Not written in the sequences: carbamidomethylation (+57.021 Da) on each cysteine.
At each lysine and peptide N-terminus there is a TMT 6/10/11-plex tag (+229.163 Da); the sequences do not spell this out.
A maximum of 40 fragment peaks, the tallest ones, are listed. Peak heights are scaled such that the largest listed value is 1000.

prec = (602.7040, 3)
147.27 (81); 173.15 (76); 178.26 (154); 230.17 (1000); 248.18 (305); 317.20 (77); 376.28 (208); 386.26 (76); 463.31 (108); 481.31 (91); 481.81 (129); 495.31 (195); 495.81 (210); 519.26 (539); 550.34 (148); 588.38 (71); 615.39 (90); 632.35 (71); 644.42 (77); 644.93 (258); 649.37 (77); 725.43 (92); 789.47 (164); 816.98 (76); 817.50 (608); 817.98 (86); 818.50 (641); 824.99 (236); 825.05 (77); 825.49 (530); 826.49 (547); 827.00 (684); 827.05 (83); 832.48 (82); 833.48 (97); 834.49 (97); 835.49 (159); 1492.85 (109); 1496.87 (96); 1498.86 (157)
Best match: SSDIKPGLSSK (almost certain)
Formula: C71[13C]12H143N16[15N]3O24
Calculated monoisotopic mass: 1805.0867 Da
Precursor error: +1.9 ppm
Explained intensity: 45%
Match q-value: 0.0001
Explained peaks:
147.27 (81) (n/a); 173.15 (76) (n/a); 178.26 (154) (n/a); 230.17 (1000) (tag ion); 248.18 (305) (n/a); 317.20 (77) (b1); 376.28 (208) (y1); 386.26 (76) (n/a); 463.31 (108) (y2); 481.31 (91) (n/a); 481.81 (129) (n/a); 495.31 (195) (b5^2); 495.81 (210) (b5^2 isotope); 519.26 (539) (b3); 550.34 (148) (y3); 588.38 (71) (n/a); 615.39 (90) (n/a); 632.35 (71) (b4); 644.42 (77) (y8^2); 644.93 (258) (n/a); 649.37 (77) (n/a); 725.43 (92) (n/a); 789.47 (164) (n/a); 816.98 (76) (n/a); 817.50 (608) (y6); 817.98 (86) (n/a); 818.50 (641) (y6 isotope); 824.99 (236) (n/a); 825.05 (77) (n/a); 825.49 (530) (n/a); 826.49 (547) (n/a); 827.00 (684) (n/a); 827.05 (83) (n/a); 832.48 (82) (n/a); 833.48 (97) (n/a); 834.49 (97) (n/a); 835.49 (159) (n/a); 1492.85 (109) (n/a); 1496.87 (96) (n/a); 1498.86 (157) (n/a)

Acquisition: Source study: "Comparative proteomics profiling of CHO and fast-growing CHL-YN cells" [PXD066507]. Sample origin: Cricetulus griseus. Recorded for this sample: tmt channels: CHO-K1-IgG cells, CHL-YN-IgG cells, lung tissue (triplicates); fraction: 24. enzyme=trypsin. The mass spectrometer used was Orbitrap Fusion Lumos, with HCD as the fragmentation method.